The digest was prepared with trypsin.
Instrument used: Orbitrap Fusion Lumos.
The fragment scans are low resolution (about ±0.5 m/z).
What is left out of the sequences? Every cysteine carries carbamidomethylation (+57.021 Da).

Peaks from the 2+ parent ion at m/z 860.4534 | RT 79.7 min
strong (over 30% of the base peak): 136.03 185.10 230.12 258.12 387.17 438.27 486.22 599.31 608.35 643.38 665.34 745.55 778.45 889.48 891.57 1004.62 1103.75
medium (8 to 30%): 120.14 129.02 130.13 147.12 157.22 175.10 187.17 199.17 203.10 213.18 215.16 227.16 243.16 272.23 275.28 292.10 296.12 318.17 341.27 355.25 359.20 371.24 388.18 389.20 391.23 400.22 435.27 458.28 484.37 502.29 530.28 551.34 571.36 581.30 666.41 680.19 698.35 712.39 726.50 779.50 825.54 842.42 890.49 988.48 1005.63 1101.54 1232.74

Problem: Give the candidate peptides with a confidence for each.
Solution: ETPCEVILLGGIYQK - very high, 99%

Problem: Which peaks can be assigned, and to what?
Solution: y1-H2O = 129.02, imm Y = 136.03, y1 = 147.12, a2 = 203.10, b2-H2O = 213.18, y2-NH3 = 258.12, y2 = 275.28, y3 = 438.27, y4 = 551.34, b5-H2O = 599.31, y5 = 608.35, y6 = 665.34, y6 M+1 = 666.41, b6-H2O = 698.35, y13^2 = 745.55, y7 = 778.45, y7 M+1 = 779.50, y8 = 891.57, y9 = 1004.62, y9 M+1 = 1005.63, y10 = 1103.75, y11 = 1232.74

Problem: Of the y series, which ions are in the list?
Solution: y1, y2, y3, y4, y5, y6, y7, y8, y9, y10, y11 and y13.

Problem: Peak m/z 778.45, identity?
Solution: m/z 778.45 represents y7, namely the last 7 residues (LGGIYQK), charge 1+.